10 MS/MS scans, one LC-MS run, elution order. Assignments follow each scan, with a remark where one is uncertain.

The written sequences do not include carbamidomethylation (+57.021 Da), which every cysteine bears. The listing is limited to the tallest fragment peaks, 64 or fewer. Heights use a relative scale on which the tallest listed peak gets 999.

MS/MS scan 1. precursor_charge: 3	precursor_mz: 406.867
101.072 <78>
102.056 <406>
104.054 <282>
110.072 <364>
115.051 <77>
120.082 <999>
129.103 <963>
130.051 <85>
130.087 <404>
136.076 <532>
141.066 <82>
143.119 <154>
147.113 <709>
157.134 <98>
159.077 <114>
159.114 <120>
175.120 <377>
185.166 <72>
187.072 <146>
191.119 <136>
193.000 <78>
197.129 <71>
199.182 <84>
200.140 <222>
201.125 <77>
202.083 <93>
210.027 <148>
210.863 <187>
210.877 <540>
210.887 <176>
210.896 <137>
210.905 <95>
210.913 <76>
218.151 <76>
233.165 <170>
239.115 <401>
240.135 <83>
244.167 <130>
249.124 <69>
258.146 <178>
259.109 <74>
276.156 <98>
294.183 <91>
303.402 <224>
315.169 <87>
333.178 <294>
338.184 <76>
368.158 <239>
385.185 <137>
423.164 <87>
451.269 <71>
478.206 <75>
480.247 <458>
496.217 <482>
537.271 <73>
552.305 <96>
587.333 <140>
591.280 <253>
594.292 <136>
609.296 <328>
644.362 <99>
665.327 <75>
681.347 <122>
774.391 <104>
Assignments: 147.113 = y1, 276.156 = y2, 333.178 = y3, 480.247 = y4, 239.115 = b2, 368.158 = b3, 496.217 = b4, 609.296 = b5, 129.103 = y1-H2O, 130.087 = y1-NH3, 258.146 = y2-H2O, 315.169 = y3-H2O, 478.206 = b4-H2O, 159.077 = internal-GE-CO, 187.072 = internal-GE, 101.072 = imm Q, 102.056 = imm E, 110.072 = imm H, 120.082 = imm F
Best candidate: THEQIEFGEK as its M+1 isotope
Match confidence: 99%

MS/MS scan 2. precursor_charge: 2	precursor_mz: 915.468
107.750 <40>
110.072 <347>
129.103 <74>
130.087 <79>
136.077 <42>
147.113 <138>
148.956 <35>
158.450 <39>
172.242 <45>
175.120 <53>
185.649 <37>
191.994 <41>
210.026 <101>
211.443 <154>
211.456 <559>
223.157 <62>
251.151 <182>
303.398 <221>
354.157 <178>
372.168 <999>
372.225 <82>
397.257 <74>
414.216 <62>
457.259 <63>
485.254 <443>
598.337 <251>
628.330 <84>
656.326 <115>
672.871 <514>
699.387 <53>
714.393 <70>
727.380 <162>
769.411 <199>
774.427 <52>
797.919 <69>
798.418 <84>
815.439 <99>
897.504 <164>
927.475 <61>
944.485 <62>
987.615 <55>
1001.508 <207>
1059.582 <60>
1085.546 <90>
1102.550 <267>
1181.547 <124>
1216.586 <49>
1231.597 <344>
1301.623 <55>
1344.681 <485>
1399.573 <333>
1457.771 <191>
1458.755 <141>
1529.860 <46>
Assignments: 147.113 = y1, 372.225 = y3, 714.393 = y6, 815.439 = y7, 944.485 = y8, 1001.508 = y9, 1102.550 = y10, 1231.597 = y11, 1344.681 = y12, 1457.771 = y13, 797.919 = y14++, 372.168 = b3, 485.254 = b4, 598.337 = b5, 727.380 = b6, 129.103 = y1-H2O, 130.087 = y1-NH3, 798.418 = y7-NH3, 354.157 = b3-H2O, 457.259 = a4, 699.387 = a6, 223.157 = internal-HL-CO, 251.151 = internal-HL, 414.216 = internal-YHL, 110.072 = imm H, 136.077 = imm Y
Best candidate: AYHLLETGETGERPQK as its M+1 isotope
Match confidence: 99%

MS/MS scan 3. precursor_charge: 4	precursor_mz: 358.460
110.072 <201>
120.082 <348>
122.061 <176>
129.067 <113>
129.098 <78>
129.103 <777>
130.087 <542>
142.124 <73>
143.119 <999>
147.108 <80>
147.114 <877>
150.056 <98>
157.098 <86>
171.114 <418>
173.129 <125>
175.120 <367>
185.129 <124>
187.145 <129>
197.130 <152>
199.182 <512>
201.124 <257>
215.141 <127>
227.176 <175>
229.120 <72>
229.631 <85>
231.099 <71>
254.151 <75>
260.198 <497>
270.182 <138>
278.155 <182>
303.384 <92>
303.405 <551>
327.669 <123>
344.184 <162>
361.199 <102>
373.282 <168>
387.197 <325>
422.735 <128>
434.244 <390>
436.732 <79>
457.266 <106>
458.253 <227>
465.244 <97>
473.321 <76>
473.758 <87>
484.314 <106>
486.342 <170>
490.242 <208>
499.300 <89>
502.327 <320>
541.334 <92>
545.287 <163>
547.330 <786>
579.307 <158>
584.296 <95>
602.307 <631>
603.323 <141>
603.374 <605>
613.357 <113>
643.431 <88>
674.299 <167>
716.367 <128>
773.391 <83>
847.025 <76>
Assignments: 147.114 = y1, 260.198 = y2, 373.282 = y3, 187.145 = y3++, 361.199 = b3, 579.307 = b5, 716.367 = b6, 773.391 = b7, 387.197 = b7++, 436.732 = b8++, 465.244 = b9++, 129.103 = y1-H2O, 130.087 = y1-NH3, 484.314 = y4-NH3, 541.334 = y5-NH3, 110.072 = imm H, 120.082 = imm F
Best candidate: FRGFAHGVGQIIK as its M+1 isotope
Match confidence: 98%

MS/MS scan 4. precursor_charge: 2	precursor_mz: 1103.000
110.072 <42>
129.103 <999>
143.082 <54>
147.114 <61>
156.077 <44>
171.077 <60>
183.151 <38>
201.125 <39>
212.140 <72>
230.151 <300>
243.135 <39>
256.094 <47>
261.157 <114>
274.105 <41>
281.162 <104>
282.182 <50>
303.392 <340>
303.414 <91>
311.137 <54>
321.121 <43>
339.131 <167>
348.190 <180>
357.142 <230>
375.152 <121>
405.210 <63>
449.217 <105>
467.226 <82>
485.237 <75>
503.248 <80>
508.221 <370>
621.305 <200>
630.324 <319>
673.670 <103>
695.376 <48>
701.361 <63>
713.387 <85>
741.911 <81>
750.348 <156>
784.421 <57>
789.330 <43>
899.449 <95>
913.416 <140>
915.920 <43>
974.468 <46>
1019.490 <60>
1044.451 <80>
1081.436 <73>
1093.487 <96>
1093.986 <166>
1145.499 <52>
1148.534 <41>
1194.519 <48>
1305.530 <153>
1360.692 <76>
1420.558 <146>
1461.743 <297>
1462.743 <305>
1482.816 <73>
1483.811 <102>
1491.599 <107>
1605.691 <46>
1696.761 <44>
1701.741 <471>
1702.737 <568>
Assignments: 147.114 = y1, 261.157 = y3, 348.190 = y4, 508.221 = y5, 621.305 = y6, 750.348 = y7, 913.416 = y8, 1044.451 = y9, 1145.499 = y10, 1305.530 = y11, 1420.558 = y12, 1491.599 = y13, 1701.741 = y15, 274.105 = b3, 375.152 = b4, 503.248 = b5, 713.387 = b7, 784.421 = b8, 899.449 = b9, 1696.761 = b15, 129.103 = y1-H2O, 256.094 = b3-H2O, 357.142 = b4-H2O, 485.237 = b5-H2O, 695.376 = b7-H2O, 1093.487 = precursor-H2O++, 1093.986 = precursor-NH3++, 282.182 = internal-PLA, 1702.737 = y15 isotope
Best candidate: EGSTKPLADCTMYEICSGGK as its M+1 isotope
Match confidence: 99%

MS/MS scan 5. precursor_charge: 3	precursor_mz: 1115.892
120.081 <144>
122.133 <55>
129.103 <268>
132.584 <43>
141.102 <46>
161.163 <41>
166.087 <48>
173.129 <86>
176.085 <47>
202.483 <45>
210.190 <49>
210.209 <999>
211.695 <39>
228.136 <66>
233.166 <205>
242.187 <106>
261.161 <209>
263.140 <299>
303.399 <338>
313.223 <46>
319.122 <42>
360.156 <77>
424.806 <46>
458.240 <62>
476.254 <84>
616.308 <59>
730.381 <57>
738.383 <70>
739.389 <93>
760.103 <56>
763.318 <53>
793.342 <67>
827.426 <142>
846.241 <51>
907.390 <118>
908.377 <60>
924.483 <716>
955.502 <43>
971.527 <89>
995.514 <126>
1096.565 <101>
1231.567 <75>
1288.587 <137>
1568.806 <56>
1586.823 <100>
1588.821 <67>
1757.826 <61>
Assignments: 730.381 = y7, 827.426 = y8, 924.483 = y9, 995.514 = y10, 1096.565 = y11, 1757.826 = y17, 242.187 = b2, 313.223 = b3, 971.527 = b9, 1586.823 = b15, 129.103 = y1-H2O, 1568.806 = b15-H2O, 360.156 = internal-FDP, 616.308 = internal-PAKGFD, 120.081 = imm F
Best candidate: LKAPFGDELPAKGFDPGQDTYTAPPPSGENVK as its M+2 isotope
Match confidence: 85%

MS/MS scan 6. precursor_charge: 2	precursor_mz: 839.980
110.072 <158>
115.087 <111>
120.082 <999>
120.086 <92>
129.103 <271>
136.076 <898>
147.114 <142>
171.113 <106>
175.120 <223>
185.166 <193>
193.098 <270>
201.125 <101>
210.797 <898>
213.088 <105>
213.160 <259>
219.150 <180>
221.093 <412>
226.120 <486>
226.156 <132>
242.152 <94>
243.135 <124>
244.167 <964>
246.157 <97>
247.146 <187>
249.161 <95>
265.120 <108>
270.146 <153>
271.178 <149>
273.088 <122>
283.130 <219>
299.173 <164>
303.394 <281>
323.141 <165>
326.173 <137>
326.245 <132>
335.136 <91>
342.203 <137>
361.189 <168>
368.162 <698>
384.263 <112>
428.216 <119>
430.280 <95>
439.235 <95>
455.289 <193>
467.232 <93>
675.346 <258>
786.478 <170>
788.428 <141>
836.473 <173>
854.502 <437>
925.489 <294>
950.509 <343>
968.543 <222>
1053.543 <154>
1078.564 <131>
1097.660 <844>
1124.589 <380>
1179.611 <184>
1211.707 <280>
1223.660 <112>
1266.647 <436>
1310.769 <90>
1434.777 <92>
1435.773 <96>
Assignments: 147.114 = y1, 244.167 = y2, 786.478 = y7, 1097.660 = y10, 1211.707 = y11, 1310.769 = y12, 221.093 = b2, 368.162 = b3, 467.232 = b4, 1434.777 = b13, 129.103 = y1-H2O, 226.156 = y2-H2O, 193.098 = a2, 439.235 = a4, 326.245 = internal-IVL, 361.189 = internal-FVN, 428.216 = internal-SKDP, 120.082 = imm F, 136.076 = imm Y, 1435.773 = b13 isotope
Best candidate: GYFVNPTIVLSKDPK as its M+1 isotope
Match confidence: 90%

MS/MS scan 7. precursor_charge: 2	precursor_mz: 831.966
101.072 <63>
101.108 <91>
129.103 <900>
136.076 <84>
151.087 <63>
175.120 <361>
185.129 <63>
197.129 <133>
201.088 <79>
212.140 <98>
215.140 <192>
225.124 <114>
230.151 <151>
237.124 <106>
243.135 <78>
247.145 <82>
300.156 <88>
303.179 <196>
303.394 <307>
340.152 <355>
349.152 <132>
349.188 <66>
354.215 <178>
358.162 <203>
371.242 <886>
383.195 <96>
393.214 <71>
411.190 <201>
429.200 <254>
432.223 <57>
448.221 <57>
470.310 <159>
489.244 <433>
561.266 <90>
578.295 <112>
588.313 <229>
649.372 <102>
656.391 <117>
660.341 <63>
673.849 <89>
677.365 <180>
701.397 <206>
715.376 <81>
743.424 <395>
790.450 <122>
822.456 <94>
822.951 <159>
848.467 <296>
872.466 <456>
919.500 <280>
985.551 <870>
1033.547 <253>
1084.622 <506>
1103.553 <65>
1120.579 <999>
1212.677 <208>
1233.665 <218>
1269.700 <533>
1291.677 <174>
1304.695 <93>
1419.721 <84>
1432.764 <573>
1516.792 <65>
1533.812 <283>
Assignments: 175.120 = y1, 371.242 = y3, 470.310 = y4, 656.391 = y5, 743.424 = y6, 872.466 = y7, 985.551 = y8, 1084.622 = y9, 1212.677 = y10, 1269.700 = y11, 1432.764 = y12, 1533.812 = y13, 230.151 = b2, 393.214 = b3, 578.295 = b5, 677.365 = b6, 790.450 = b7, 919.500 = b8, 1291.677 = b11, 354.215 = y3-NH3, 1516.792 = y13-NH3, 212.140 = b2-H2O, 432.223 = b4-H2O, 561.266 = b5-NH3, 660.341 = b6-NH3, 101.108 = a1, 649.372 = a6, 822.456 = precursor-H2O++, 822.951 = precursor-NH3++, 197.129 = internal-VP, 215.140 = internal-LE-CO, 225.124 = internal-LE-H2O, 243.135 = internal-LE, 349.152 = internal-YGQ, 448.221 = internal-YGQV, 101.072 = imm Q, 136.076 = imm Y
Best candidate: KTYGQVLESWVPVR as its M+1 isotope
Match confidence: 90%

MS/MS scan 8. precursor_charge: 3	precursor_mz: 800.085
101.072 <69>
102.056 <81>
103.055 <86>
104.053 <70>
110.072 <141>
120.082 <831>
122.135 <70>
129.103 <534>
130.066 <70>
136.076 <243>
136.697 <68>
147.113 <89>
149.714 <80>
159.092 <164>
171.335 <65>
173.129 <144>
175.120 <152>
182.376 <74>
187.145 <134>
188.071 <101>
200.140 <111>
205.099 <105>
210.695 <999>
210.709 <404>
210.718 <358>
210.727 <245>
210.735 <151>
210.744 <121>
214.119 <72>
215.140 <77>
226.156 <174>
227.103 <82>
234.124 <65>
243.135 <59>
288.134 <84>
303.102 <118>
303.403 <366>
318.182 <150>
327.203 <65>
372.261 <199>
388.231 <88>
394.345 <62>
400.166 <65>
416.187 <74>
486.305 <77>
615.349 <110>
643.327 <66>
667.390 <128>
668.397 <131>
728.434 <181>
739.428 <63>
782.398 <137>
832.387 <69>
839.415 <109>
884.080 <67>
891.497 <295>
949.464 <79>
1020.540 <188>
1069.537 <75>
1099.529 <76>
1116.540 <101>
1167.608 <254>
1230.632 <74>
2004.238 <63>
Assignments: 147.113 = y1, 372.261 = y3, 486.305 = y4, 615.349 = y5, 728.434 = y6, 891.497 = y7, 1020.540 = y8, 1167.608 = y9, 200.140 = b2, 1116.540 = b10, 129.103 = y1-H2O, 102.056 = imm E, 120.082 = imm F, 136.076 = imm Y, 159.092 = imm W
Best candidate: AKGITWNEDTLFEYLENPKK as its M+2 isotope
Match confidence: 99%

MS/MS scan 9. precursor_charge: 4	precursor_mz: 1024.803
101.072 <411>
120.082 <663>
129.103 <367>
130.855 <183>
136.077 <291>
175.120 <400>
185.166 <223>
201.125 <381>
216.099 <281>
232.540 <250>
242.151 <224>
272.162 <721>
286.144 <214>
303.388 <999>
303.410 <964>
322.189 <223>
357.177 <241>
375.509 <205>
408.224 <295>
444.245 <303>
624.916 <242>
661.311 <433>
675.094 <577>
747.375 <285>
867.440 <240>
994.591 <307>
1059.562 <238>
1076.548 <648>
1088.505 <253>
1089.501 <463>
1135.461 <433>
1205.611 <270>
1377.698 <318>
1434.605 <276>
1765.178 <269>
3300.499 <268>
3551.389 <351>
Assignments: 175.120 = y1, 747.375 = y6, 1076.548 = y9, 1377.698 = y12, 867.440 = y15++, 272.162 = b3, 444.245 = b5, 1059.562 = b10, 242.151 = internal-GIA, 357.177 = internal-DLQ, 408.224 = internal-PPVN, 101.072 = imm Q
Best candidate: TGIATLTMNRPPVNSQNVQLLLDLQTSISEIENNKSR as its M+1 isotope
Match confidence: 55%

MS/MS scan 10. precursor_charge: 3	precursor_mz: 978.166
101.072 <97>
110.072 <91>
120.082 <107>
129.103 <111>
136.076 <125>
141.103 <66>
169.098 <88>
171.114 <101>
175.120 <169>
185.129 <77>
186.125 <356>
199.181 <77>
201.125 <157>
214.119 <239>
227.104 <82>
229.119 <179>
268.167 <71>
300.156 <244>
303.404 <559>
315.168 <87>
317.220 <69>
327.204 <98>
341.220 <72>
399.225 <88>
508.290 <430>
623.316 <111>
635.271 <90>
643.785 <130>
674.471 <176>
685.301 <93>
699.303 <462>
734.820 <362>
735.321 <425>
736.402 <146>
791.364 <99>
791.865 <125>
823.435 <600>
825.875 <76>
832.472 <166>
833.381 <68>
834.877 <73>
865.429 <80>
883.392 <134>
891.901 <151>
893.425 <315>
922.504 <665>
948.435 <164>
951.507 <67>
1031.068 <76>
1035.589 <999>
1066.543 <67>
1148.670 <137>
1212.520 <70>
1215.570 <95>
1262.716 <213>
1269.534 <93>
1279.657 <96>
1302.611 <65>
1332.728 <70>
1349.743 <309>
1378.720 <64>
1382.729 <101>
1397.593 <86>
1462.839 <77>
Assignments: 175.120 = y1, 508.290 = y4, 623.316 = y5, 736.402 = y6, 823.435 = y7, 922.504 = y8, 1035.589 = y9, 1148.670 = y10, 1262.716 = y11, 1349.743 = y12, 1462.839 = y13, 229.119 = b2, 300.156 = b3, 399.225 = b4, 833.381 = b7, 1212.520 = b10, 1269.534 = b11, 635.271 = b11++, 1397.593 = b12, 699.303 = b12++, 734.820 = b13++, 791.364 = b14++, 834.877 = b15++, 891.901 = b16++, 948.435 = b17++, 1332.728 = y12-NH3, 825.875 = b15-H2O++, 883.392 = b16-NH3++, 201.125 = a2, 171.114 = internal-AV, 185.129 = internal-LA, 315.168 = internal-LSN, 341.220 = internal-NIL, 101.072 = imm Q, 110.072 = imm H, 136.076 = imm Y, 735.321 = b13++ isotope, 791.865 = b14++ isotope
Best candidate: DLAVHCHDTYGQALSNILVSLDYGIR as its M+2 isotope
Match confidence: 99%

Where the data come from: Sample organism: Drosophila melanogaster. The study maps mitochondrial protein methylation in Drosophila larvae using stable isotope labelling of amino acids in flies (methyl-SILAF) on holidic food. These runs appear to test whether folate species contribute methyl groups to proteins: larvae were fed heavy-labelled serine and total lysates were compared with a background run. Digestion protease: trypsin. Fragmented by HCD.